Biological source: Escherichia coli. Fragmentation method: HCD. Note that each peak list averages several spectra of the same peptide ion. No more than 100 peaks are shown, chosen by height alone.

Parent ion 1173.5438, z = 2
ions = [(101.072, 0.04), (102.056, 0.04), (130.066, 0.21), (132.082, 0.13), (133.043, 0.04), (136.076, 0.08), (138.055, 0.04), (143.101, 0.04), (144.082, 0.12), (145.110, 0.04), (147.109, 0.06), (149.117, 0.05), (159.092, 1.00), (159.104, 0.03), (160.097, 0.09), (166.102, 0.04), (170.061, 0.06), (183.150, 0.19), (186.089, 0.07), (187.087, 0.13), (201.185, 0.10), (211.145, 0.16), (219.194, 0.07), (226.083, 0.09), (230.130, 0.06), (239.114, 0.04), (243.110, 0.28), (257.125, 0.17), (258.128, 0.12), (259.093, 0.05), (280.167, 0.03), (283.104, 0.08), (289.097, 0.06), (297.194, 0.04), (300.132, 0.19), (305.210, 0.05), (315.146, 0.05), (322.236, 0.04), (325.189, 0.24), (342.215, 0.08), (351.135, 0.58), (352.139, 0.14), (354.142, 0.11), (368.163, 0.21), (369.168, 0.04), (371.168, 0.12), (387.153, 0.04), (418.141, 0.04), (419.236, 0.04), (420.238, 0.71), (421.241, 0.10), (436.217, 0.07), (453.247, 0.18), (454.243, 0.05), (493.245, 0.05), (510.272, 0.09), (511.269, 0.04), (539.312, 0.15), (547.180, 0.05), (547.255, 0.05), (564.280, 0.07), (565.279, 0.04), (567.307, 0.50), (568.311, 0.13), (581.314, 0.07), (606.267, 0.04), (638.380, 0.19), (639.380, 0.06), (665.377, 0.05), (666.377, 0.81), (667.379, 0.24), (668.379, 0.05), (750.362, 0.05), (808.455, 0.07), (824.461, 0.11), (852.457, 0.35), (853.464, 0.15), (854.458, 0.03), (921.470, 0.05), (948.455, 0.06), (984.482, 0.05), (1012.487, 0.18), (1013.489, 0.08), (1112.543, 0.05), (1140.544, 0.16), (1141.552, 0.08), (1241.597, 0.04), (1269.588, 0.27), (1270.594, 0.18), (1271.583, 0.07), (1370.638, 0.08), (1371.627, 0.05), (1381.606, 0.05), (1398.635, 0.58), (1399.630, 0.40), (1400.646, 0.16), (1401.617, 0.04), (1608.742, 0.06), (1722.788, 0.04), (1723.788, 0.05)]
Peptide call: (+304.21)-DFVWC(+57.02)QEEPLNQGAWY
How sure: 99%
Elemental formula: C101[13C]7H148N25[15N]O31S | Share of listed intensity explained: 76% | Bond coverage: 9 of 15
Ion assignments:
imm(W) 159.092
b3 666.377
b1 420.238
b8 1398.635
b2 567.307
b8 M+1 1399.630
b4 852.457
internal NQ 243.110
b7 1269.588
internal PLN 325.189
b3 M+1 667.379
y2 368.163
a3 638.380
internal PL-CO 183.150
internal NQG 300.132
internal PLNQ 453.247
b5 1012.487
b7 M+1 1270.594
internal QGA 257.125
b8 M+2 1400.646
internal PL 211.145
b6 1140.544
a2 539.312
b4 M+1 853.464
b2 M+1 568.311
internal NQGA 371.168
internal AW 258.128
a4 824.461
b1 M+1 421.241
imm(W) M+1 160.097
internal PLNQG 510.272
a8 1370.638
b5 M+1 1013.489
b6 M+1 1141.552
imm(Y) 136.076
internal QG 186.089
b7 M+2 1271.583
y8 948.455
internal AW-CO 230.130
internal C(+57.02)Q 289.097
a3 M+1 639.380
whole tag 305.210
b8-NH3 1381.606
a5 984.482
internal GAW 315.146
internal PLNQ M+1 454.243
internal C(+57.02)QEE 547.180
a8 M+1 1371.627
b3 M+2 668.379
a6 1112.543
internal EE 259.093
a7 1241.597
internal C(+57.02)QE 418.141
y2 M+1 369.168
imm(C(cam)) 133.043
imm(E) 102.056
internal QEE 387.153
internal PLNQG M+1 511.269
imm(Q) 101.072
b4 M+2 854.458